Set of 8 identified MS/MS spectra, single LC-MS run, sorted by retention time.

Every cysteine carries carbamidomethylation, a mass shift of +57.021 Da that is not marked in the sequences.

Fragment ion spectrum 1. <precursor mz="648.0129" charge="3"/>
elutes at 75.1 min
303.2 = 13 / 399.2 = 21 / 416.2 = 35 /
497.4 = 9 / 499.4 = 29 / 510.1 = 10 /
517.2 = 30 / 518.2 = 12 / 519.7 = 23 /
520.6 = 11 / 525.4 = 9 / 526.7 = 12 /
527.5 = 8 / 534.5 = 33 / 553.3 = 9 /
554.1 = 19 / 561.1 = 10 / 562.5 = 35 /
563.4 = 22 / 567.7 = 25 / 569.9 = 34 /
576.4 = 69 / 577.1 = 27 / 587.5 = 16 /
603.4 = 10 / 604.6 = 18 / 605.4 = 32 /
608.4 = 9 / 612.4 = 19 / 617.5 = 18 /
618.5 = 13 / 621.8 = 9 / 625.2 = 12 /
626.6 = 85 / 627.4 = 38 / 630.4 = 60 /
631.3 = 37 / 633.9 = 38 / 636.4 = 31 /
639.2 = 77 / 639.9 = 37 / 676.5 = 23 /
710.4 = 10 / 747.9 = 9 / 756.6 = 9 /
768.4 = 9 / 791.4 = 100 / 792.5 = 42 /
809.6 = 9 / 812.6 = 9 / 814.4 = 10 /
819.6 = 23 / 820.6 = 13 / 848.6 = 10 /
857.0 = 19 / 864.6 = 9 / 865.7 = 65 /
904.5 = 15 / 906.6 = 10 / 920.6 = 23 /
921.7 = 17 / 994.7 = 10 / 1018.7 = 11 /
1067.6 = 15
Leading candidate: IVGRAGVGVDNIDIDEATK
Reliability: firm, 99%
Modifications: none
Molecular formula: C82H140N24O30
Calculated mass: 1941.0167 Da
Precursor mass error: +0.1 ppm
Observed mass: 1941.017 Da
Peaks accounted for: {"497.4": "b5", "510.1": "y9^2+", "519.7": "b11^2+", "576.4": "b12^2+", "633.9": "b13^2+", "636.4": "b7-NH3 or y12-H2O^2+", "676.5": "y6", "710.4": "b8", "747.9": "b15^2+", "791.4": "y7", "792.5": "y7 13C", "809.6": "b9", "812.6": "b16^2+", "865.7": "y17^2+", "904.5": "y8", "1018.7": "y9"}

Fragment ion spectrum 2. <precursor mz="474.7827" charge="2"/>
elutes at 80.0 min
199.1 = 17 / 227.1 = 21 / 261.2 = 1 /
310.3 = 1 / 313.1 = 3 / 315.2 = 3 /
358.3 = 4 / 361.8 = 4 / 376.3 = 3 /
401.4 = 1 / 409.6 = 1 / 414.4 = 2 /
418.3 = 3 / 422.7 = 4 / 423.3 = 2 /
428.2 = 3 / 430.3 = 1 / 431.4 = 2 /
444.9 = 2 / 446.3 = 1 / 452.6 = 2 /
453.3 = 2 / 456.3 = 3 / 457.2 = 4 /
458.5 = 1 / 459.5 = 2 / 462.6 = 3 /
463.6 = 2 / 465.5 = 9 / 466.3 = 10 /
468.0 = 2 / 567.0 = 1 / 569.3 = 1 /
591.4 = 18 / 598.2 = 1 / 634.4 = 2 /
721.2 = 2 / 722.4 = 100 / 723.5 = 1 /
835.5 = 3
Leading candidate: LLMYLPAK
Reliability: firm, 99%
Modifications: none
Molecular formula: C46H77N9O10S
Calculated mass: 947.5514 Da
Precursor mass error: -0.6 ppm
Observed mass: 947.551 Da
Peaks accounted for: {"199.1": "a2", "227.1": "b2", "315.2": "y3", "358.3": "b3", "361.8": "y6^2+", "418.3": "y7^2+", "428.2": "y4", "465.5": "precursor-H2O^2+", "591.4": "y5", "634.4": "b5", "722.4": "y6", "723.5": "y6 13C", "835.5": "y7"}

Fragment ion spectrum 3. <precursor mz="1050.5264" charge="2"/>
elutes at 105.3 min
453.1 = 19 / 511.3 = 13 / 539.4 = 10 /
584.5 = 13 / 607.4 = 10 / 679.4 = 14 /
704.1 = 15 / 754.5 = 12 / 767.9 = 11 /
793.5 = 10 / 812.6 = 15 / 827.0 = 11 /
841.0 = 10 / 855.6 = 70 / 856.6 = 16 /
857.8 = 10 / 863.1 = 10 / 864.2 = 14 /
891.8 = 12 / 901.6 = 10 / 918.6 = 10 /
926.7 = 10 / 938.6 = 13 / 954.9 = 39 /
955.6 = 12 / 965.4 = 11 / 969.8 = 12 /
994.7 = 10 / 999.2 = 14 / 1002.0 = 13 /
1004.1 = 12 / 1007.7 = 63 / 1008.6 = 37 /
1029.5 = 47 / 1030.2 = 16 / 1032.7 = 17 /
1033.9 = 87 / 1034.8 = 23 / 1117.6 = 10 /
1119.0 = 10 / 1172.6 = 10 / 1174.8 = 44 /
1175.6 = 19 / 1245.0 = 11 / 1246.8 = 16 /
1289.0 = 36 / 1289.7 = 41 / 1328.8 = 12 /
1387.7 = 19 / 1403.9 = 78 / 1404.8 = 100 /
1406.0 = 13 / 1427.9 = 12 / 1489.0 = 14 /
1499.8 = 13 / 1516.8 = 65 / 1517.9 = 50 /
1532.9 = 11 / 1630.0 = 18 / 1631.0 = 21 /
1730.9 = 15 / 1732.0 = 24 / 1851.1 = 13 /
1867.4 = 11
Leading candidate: LAGQTLIDNGYVTEDYISK
Reliability: firm, 99%
Modifications: none
Molecular formula: C93H146N22O33
Calculated mass: 2099.0423 Da
Precursor mass error: -1.9 ppm
Observed mass: 2099.038 Da
Peaks accounted for: {"584.5": "b6", "607.4": "y5-H2O", "754.5": "y6", "812.6": "b8", "855.6": "y7", "856.6": "y7 13C", "926.7": "b9", "954.9": "y8", "1117.6": "y9", "1174.8": "y10", "1175.6": "y10 13C", "1289.0": "y11", "1328.8": "b13-H2O", "1403.9": "y12", "1499.8": "y13-NH3", "1516.8": "y13", "1517.9": "y13 13C", "1630.0": "y14", "1631.0": "y14 13C", "1730.9": "y15"}

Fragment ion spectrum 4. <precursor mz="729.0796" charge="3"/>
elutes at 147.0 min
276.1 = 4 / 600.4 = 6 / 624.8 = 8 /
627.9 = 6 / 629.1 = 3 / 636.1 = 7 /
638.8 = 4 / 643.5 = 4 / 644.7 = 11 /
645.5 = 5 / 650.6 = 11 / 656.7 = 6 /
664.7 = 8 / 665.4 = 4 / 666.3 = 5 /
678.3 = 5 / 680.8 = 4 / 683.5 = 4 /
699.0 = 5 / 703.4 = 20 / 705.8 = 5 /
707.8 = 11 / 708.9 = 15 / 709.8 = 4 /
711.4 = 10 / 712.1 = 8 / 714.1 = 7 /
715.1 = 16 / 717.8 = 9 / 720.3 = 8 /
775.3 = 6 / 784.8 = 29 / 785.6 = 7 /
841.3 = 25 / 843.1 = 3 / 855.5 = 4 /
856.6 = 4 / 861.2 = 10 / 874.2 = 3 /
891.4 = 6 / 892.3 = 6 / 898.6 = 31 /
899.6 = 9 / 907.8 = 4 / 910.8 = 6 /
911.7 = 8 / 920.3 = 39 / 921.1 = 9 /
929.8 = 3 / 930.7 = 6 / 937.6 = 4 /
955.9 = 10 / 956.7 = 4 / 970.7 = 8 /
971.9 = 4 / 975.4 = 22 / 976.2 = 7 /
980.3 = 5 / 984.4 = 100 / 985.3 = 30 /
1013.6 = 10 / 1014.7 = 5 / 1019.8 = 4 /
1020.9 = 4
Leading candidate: AFGAGTIIVTDLEPLRLEAAK
Reliability: good, 90%
Modifications: none
Molecular formula: C99H165N25O30
Calculated mass: 2184.2154 Da
Precursor mass error: +0.7 ppm
Observed mass: 2184.217 Da
Peaks accounted for: {"276.1": "b3", "600.4": "b7-H2O", "627.9": "y11^2+", "644.7": "b13^2+", "703.4": "a8", "784.8": "y14^2+", "841.3": "y15^2+", "920.3": "y17^2+", "955.9": "y18^2+", "984.4": "y19^2+ or b19^2+"}

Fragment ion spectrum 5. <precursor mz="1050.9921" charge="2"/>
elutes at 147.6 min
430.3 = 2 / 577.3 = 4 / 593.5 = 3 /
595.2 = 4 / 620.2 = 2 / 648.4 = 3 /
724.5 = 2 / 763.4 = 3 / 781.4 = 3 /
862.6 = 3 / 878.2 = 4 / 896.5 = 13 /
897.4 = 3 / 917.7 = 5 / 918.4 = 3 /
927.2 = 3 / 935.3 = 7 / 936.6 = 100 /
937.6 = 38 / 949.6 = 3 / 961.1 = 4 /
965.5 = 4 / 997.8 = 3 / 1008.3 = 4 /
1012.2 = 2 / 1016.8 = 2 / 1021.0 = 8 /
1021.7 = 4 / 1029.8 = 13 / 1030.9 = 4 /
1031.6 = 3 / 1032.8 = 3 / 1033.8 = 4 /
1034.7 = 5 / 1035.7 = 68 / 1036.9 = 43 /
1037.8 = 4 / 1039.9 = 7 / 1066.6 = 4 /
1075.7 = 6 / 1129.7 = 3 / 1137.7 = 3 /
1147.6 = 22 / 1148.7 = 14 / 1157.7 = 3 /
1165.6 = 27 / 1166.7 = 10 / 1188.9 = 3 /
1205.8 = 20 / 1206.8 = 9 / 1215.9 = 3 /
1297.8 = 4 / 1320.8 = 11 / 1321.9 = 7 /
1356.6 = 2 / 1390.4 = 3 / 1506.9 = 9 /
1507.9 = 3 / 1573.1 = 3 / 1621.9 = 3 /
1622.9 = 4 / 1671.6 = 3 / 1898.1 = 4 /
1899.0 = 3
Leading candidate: TFACDWDGIVPDMYILGK
Reliability: firm, 99%
Modifications: only the fixed ones
Molecular formula: C96H141N21O28S2
Calculated mass: 2099.9696 Da
Precursor mass error: +0.0 ppm
Observed mass: 2099.970 Da
Peaks accounted for: {"430.3": "y4", "577.3": "b5-H2O", "593.5": "y5", "595.2": "b5", "724.5": "y6", "763.4": "b6-H2O", "781.4": "b6", "896.5": "b7", "897.4": "b7 13C", "927.2": "y16^2+", "935.3": "b8-H2O", "936.6": "y8", "937.6": "y8 13C", "1035.7": "y9", "1066.6": "b9", "1147.6": "b10-H2O", "1165.6": "b10", "1166.7": "b10 13C", "1188.9": "y11-NH3", "1205.8": "y11", "1206.8": "y11 13C", "1320.8": "y12", "1321.9": "y12 13C", "1506.9": "y13", "1507.9": "y13 13C", "1621.9": "y14", "1671.6": "b14", "1898.1": "b16", "1899.0": "b16 13C"}

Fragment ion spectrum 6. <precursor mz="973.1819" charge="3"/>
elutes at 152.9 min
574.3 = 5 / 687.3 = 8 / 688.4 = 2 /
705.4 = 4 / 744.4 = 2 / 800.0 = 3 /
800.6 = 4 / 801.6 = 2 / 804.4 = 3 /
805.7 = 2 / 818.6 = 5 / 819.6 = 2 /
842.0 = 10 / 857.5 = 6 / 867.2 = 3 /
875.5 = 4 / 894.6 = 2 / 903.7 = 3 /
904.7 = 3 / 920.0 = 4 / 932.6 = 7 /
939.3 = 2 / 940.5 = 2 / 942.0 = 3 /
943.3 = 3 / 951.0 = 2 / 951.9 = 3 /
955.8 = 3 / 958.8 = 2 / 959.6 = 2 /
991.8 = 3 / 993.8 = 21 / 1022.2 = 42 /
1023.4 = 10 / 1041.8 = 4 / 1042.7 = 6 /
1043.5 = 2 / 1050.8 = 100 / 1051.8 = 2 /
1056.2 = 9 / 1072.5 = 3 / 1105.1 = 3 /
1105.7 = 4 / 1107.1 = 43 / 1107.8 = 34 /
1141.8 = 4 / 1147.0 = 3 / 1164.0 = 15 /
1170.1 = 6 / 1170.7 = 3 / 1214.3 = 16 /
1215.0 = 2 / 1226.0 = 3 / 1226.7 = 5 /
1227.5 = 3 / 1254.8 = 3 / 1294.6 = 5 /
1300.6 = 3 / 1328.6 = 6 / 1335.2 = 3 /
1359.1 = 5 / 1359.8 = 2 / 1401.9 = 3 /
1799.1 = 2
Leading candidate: VYDITIIGGGPVGLFTAFYGGMRQASVK
Reliability: good, 90%
Modifications: none
Molecular formula: C135H209N33O37S
Calculated mass: 2916.5208 Da
Precursor mass error: +1.1 ppm
Observed mass: 2916.524 Da
Peaks accounted for: {"574.3": "b5-H2O", "687.3": "b6-H2O", "705.4": "b6", "818.6": "b7", "857.5": "b8-H2O", "867.2": "y16^2+", "875.5": "b8", "932.6": "b9", "993.8": "y19^2+", "1022.2": "y20^2+", "1050.8": "y21^2+", "1107.1": "y22^2+", "1164.0": "y23^2+", "1214.3": "y24^2+", "1226.7": "y11-NH3"}

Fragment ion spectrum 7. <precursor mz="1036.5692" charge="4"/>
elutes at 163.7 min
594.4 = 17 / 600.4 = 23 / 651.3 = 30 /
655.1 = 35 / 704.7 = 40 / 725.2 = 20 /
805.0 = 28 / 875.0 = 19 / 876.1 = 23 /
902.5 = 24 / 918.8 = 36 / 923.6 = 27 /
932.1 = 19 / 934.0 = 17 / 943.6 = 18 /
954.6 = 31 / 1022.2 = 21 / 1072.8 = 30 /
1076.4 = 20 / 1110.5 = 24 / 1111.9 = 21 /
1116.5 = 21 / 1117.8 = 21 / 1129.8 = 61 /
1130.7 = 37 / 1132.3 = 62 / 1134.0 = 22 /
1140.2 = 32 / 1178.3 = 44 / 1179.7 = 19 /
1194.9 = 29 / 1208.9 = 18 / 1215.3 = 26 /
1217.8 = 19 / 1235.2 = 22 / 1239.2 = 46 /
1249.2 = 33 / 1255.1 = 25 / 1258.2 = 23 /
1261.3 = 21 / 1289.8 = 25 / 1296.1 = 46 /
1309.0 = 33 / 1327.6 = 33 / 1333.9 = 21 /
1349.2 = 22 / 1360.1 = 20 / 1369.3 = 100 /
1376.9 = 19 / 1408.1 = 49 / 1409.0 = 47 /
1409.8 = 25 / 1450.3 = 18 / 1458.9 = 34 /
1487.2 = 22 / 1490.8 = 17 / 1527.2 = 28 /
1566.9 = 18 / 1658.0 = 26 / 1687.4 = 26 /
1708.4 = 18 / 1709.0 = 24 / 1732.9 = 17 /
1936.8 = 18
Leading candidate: TLLAQTLARILNVPFAIADATSLTEAGYVGEDVENILLK
Reliability: good, 90%
Modifications: none
Molecular formula: C187H308N46O59
Calculated mass: 4142.2515 Da
Precursor mass error: -0.9 ppm
Observed mass: 4142.248 Da
Peaks accounted for: {"655.1": "b12^2+", "704.7": "b13^2+", "725.2": "y13^2+", "918.8": "b17^2+", "932.1": "y17^2+", "943.6": "y8", "1072.8": "y9", "1129.8": "y10", "1130.7": "y10 13C", "1132.3": "b22-H2O^2+", "1194.9": "b11", "1249.2": "y35^3+", "1309.0": "b12", "1360.1": "y26-H2O^2+", "1376.9": "b27^2+", "1408.1": "b13", "1409.0": "b13 13C", "1487.2": "b14-H2O", "1708.4": "b33^2+"}

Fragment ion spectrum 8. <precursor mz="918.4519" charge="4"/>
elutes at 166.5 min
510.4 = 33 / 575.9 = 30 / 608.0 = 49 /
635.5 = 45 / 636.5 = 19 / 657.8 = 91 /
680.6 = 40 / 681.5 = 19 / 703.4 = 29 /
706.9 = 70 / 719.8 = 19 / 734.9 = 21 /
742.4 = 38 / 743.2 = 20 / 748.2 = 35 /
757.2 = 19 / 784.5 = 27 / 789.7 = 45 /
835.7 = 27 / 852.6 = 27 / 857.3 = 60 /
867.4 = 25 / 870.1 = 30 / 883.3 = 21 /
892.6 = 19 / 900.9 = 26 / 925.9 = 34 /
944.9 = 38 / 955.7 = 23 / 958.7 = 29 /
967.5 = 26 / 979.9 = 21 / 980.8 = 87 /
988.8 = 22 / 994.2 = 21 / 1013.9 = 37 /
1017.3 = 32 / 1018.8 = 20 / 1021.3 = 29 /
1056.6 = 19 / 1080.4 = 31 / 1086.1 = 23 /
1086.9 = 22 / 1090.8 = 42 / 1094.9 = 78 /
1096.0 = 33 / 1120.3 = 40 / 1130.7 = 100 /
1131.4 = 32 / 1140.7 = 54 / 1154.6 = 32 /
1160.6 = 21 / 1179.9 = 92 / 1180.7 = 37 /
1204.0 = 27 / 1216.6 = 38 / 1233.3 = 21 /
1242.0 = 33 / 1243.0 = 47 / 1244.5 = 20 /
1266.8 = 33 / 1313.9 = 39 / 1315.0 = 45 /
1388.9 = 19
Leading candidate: SPLLVGLGDTFNVVASDAMAMLQVTNEYVELMDK
Reliability: good, 90%
Modifications: none
Molecular formula: C161H260N38O53S3
Calculated mass: 3669.7980 Da
Precursor mass error: -5.3 ppm
Observed mass: 3669.778 Da
Peaks accounted for: {"635.5": "y5", "636.5": "y5 13C", "680.6": "b7", "681.5": "b7 13C", "852.6": "b9", "857.3": "y14^2+", "870.1": "b18-H2O^2+", "892.6": "y15^2+", "944.9": "b19^2+", "1094.9": "y19^2+", "1140.7": "y9", "1179.9": "y21^2+", "1313.9": "b13"}

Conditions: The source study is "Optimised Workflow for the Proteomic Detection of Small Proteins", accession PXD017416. The sample derives from Bacillus subtilis subsp. subtilis str. 168. Conditions of this sample: strain: 168 trp+; material: cells; extract: Lys-C digest; method: LTQ Orbitrap Elite, CID. The fragments were produced by CID. Fragment tolerance: 0.5 m/z.